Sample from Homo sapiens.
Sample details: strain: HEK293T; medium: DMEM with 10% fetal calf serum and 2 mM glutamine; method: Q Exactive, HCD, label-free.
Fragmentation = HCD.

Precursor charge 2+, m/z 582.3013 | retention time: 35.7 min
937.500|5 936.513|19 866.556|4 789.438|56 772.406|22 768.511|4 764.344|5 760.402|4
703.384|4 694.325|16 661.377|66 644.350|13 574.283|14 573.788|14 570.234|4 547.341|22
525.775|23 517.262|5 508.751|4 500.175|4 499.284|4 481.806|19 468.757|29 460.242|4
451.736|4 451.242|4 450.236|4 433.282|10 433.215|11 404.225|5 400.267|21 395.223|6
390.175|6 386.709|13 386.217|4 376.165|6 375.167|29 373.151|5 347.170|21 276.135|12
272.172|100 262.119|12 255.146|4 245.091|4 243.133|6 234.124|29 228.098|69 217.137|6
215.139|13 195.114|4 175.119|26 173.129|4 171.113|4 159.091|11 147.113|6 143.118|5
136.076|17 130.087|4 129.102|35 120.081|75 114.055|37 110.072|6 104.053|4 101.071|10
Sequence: (ac)-ANFQNFKPR (0.99)
Mods: acetylation on the N-terminus | Monoisotopic mass: 1162.5883 Da | Precursor mass error: -0.3 ppm | Backbone bonds with an ion: 8 of 8 | Taxon: Homo sapiens | Observed mass: 1162.588 Da | Residues the ladder does not order: none
Identified fragments: 272.172: y2 | 120.081: imm F | 228.098: b2 | 661.377: y5 | 789.438: y6 | 114.055: b1 | 234.124: int. NF-CO | 468.757: y7++ | 375.167: b3 | 175.119: y1 | 525.775: y8++ | 772.406: y6-NH3 | 547.341: y4 | 347.170: a3 | 400.267: y3 | 936.513: y7 | 573.788: prec-NH3++ | 386.709: y6-NH3++ | 644.350: y5-NH3 | 276.135: int. FQ | 262.119: int. NF | 101.071: imm Q | 390.175: int. NFQ | 395.223: y6++ | 517.262: y8-NH3++ | 764.344: b6 | 460.242: y7-NH3++ | 255.146: y2-NH3